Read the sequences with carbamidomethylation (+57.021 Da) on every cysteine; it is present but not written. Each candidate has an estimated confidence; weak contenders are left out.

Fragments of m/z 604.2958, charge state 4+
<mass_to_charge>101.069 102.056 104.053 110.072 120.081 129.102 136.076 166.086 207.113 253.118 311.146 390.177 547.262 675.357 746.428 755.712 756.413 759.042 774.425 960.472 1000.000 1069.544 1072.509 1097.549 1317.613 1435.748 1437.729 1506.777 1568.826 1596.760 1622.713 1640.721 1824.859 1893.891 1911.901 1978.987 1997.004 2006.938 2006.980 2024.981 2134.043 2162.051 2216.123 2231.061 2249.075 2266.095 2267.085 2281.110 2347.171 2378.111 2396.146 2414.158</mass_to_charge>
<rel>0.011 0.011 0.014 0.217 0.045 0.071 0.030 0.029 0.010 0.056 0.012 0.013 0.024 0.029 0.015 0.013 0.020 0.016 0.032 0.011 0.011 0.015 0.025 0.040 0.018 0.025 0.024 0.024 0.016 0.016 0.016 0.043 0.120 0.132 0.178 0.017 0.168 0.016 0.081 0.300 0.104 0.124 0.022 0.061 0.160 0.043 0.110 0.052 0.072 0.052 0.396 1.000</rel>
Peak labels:
m/z 102.056: Imm-E
m/z 110.072: Imm-H
m/z 120.081: Imm-F
m/z 166.086: y1
m/z 253.118: y2
m/z 390.177: y3
m/z 547.262: b5
m/z 675.357: b6
m/z 746.428: a7
m/z 756.413: b7-H2O
m/z 774.425: b7
m/z 1069.544: a10
m/z 1072.509: y9-NH3
m/z 1097.549: b10
m/z 1317.613: y12
m/z 1596.760: b15
m/z 1622.713: y15-H2O
m/z 1640.721: y15
m/z 1824.859: b17
m/z 1893.891: b18-H2O
m/z 1911.901: b18
m/z 2006.980: b19-H2O
m/z 2024.981: b19
m/z 2134.043: a20
m/z 2162.051: b20
m/z 2231.061: b21-H2O
m/z 2249.075: b21
m/z 2267.085: y21
m/z 2414.158: precursor
Candidates, best first: {"FRGGEKVGEHNGGRDLDSLHSF": "99%"}
Chemical formula: C103H156N34O34; Cleavages seen: 11 of 21; Observed mass: 2413.154 Da

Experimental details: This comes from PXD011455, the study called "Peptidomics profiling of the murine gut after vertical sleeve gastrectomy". The sample was taken from Mus musculus. Conditions of this sample: extract: 80% acetonitrile supernatant, HLB solid phase extraction, reduced and alkylated peptides. Protease digestion: not performed. The experiment used Q Exactive as its mass spectrometer.